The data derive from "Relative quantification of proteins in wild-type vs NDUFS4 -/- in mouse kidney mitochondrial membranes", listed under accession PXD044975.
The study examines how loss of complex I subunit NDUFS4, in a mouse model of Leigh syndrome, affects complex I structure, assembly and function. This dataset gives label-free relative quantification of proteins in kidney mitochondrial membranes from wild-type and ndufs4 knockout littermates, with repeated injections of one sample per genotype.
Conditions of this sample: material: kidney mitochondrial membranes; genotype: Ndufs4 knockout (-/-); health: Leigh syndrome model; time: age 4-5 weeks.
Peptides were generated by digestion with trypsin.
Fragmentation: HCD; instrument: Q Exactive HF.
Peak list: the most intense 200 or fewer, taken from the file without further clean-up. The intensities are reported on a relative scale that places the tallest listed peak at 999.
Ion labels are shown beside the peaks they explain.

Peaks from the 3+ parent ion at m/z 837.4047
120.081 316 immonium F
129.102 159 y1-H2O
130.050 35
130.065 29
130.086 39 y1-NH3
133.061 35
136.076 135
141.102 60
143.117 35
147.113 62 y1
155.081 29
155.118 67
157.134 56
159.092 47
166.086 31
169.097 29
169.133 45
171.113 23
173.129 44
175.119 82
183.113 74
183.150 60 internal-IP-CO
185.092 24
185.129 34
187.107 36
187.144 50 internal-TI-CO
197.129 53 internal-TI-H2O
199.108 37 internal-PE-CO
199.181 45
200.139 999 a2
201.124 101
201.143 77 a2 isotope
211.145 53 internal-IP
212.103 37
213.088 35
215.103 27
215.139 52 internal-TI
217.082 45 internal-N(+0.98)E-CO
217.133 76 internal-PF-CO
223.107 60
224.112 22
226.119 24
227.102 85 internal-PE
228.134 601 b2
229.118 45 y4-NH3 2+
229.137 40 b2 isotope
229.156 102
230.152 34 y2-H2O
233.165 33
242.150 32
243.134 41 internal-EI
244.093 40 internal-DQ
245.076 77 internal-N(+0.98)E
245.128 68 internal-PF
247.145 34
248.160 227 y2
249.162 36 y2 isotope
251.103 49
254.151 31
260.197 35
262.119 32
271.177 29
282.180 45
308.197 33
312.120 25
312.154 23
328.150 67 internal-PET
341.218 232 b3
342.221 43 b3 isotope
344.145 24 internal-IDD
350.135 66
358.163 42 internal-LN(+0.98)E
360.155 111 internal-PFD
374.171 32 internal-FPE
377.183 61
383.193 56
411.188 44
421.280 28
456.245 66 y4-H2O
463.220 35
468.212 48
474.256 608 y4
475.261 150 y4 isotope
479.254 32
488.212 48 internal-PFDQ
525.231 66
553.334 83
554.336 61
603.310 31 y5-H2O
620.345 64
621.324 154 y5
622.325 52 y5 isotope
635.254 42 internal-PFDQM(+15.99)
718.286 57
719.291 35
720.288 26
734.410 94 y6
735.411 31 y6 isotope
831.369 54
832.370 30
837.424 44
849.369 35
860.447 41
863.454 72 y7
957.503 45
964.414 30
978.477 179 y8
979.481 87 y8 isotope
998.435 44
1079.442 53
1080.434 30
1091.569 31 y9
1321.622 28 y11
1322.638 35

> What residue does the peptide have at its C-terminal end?
It is lysine (K).

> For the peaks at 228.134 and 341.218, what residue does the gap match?
Here the gap is 113.084, a match for leucine or isoleucine (L/I) with its residue mass of 113.084.

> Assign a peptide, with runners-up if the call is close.
NIIPFDQM(+15.99)TIDDLN(+0.98)EIFPETK 0.99

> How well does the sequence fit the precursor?
We calculate m/z 837.4051, so the error is -0.5 ppm.

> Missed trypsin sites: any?
None were missed.

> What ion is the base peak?
For m/z 200.139, the assignment is a2: the first 2 residues (NI), charge 1+, minus CO.

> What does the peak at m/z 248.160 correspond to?
The peak at m/z 248.160 is y2: the last 2 residues (TK), charge 1+.